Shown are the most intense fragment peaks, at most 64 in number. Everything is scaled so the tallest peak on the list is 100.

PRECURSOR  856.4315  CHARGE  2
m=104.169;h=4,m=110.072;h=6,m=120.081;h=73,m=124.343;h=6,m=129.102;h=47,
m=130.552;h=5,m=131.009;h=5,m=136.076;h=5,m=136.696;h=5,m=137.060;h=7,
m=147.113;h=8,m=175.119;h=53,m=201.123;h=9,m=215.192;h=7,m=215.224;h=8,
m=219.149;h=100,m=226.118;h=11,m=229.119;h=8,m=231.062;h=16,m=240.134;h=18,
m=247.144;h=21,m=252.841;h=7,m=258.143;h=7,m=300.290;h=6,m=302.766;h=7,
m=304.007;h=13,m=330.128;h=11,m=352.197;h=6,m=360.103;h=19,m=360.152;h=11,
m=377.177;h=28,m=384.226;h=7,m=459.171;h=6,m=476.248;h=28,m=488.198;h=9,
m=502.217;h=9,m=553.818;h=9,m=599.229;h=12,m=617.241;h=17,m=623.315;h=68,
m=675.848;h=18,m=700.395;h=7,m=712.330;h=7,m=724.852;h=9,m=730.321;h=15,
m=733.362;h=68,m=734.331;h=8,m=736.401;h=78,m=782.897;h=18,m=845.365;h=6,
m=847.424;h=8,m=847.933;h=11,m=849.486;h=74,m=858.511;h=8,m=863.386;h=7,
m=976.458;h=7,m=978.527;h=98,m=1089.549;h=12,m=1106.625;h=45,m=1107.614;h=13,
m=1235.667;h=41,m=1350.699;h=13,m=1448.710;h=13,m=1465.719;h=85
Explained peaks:
175.119,y1
377.177,y3
476.248,y4
623.315,y5
736.401,y6
849.486,y7
978.527,y8
1106.625,y9
553.818,y9++
1235.667,y10
1350.699,y11
675.848,y11++
1465.719,y12
733.362,y12++
782.897,y13++
247.144,b2
734.331,b6
863.386,b7
976.458,b8
1089.549,b9
360.152,y3-NH3
1448.710,y12-NH3
724.852,y12-NH3++
845.365,b7-H2O
219.149,a2
847.424,p-H2O++
231.062,int. N(deam)D
240.134,int. EK-H2O
258.143,int. EK
330.128,int. VN(deam)D
360.103,int. N(deam)DE
459.171,int. VN(deam)DE
488.198,int. N(deam)DEK
502.217,int. DEKE
120.081,F immonium
847.933,p-H2O++ isotope
Hits: {"FVN(deam)DEKEIIFVSDR": "very high, 99%"}
Modified residues: deamidation on N3; Elemental formula: C77H118N18O26; Theoretical neutral mass: 1710.8465 Da; Bond coverage: 12 of 13; Source protein: Tol-Pal system beta propeller repeat protein TolB (tolB, A0AAI8MJC0); Location: 280-293; Species: Helicobacter cinaedi; Precursor neutral mass: 1710.848 Da; Order not fixed by the main ion series: S12-D13

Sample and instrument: Biological source: Helicobacter cinaedi CCUG 18818 = ATCC BAA-847. Experimental condition: strain: ATCC BAA-847. Cleavage enzyme: trypsin. MS used: Q Exactive HF.